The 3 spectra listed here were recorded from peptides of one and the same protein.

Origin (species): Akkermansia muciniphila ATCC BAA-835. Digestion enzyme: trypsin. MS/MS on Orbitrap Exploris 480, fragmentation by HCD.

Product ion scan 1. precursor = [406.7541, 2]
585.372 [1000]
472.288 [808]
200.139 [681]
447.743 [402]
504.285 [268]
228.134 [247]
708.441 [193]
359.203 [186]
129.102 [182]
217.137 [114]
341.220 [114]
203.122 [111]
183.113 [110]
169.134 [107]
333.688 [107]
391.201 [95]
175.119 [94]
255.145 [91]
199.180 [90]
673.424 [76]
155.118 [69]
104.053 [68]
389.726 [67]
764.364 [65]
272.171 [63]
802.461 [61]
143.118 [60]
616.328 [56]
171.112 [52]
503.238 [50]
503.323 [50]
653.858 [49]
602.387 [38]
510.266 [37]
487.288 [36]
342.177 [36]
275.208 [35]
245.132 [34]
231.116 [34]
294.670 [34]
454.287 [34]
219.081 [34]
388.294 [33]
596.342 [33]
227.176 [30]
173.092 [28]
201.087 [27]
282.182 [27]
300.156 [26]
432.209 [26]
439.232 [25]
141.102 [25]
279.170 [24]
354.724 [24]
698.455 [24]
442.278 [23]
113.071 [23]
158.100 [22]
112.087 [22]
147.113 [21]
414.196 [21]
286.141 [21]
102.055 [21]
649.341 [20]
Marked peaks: 585.372 y5; 472.288 y4; 200.139 a2; 228.134 b2; 359.203 y3; 341.220 b3; 175.119 y1; 255.145 y2-NH3; 199.180 internal LI-CO; 272.171 y2; 342.177 y3-NH3; 227.176 internal LI; 698.455 y6; 112.087 Imm-R-NH3
Candidates: {"NLILSPR": 0.99}

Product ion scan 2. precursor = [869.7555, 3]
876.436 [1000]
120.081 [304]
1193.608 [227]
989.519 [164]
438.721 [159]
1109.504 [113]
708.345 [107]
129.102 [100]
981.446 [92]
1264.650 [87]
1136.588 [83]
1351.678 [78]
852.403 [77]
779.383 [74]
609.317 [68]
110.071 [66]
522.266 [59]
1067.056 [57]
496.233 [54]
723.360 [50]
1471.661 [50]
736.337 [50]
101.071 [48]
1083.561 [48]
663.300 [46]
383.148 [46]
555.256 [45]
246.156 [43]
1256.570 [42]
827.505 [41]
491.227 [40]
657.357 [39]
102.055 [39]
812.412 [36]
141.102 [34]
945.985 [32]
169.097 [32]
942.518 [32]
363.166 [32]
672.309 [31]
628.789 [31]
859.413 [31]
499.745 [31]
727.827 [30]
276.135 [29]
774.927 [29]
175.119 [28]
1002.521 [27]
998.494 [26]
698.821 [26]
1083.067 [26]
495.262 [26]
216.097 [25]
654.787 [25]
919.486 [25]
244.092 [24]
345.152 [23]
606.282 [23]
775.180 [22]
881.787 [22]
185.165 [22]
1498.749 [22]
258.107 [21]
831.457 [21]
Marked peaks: 876.436 y7; 120.081 Imm-F; 1193.608 y10; 989.519 y8; 438.721 y7 2+; 1109.504 b9; 708.345 y5; 981.446 b8; 1264.650 y11; 1136.588 y9; 1351.678 y12; 852.403 b7; 779.383 y6; 609.317 b5; 110.071 Imm-H; 522.266 y4; 496.233 b4; 723.360 b6; 1471.661 b13; 736.337 b13 2+; 101.071 Imm-Q; 663.300 b11-H2O 2+; 383.148 b3; 555.256 b9 2+; 246.156 y2; 1256.570 b10; 491.227 b8 2+; 102.055 Imm-E; 141.102 internal PA-CO; 169.097 internal PA; 363.166 internal QFS; 672.309 b11 2+; 628.789 b10 2+; 859.413 y7-NH3; 727.827 b13-NH3 2+; 276.135 internal QF; 175.119 y1; 698.821 b12-H2O 2+; 495.262 y8 2+; 216.097 internal SAG; 244.092 internal NE; 1498.749 y13; 258.107 internal EQ
Candidates: {"MNHLLNEEQFSAGFLPAWFEAR": 0.99}

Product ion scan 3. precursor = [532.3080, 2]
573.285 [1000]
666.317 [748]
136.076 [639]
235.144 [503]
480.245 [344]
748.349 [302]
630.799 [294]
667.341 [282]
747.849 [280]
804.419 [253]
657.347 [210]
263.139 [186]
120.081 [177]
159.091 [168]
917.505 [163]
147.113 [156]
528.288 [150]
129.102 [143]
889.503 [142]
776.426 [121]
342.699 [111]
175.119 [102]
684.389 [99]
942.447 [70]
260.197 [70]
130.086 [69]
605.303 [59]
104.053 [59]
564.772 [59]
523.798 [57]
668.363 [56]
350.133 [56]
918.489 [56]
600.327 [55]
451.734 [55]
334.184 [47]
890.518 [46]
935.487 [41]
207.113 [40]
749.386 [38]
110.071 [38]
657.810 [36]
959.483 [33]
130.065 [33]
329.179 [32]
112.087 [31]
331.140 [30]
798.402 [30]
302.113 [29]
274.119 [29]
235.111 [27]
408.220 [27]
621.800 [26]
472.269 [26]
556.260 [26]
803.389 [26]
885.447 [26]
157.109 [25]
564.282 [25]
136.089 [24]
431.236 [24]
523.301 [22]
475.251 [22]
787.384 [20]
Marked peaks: 804.419 b7; 657.347 b6; 120.081 Imm-F; 917.505 b8; 147.113 y1; 129.102 y1-H2O; 889.503 a8; 776.426 a7; 260.197 y2; 130.086 y1-NH3; 104.053 Imm-M; 523.798 precursor-NH3 2+; 600.327 b5; 329.179 b6 2+; 112.087 Imm-R-NH3; 472.269 b4; 523.301 precursor-H2O 2+; 787.384 b7-NH3
Candidates: {"RMIAQGFLK": 0.99}

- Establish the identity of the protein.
  SufBD protein (Amuc_0489, B2UNV7).

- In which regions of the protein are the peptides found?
  MNHLLNEEQFSAGFLPAWFEAR (1-22), NLILSPR (335-341), RMIAQGFLK (388-396).

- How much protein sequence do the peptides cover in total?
  38 of 417 residues (9%).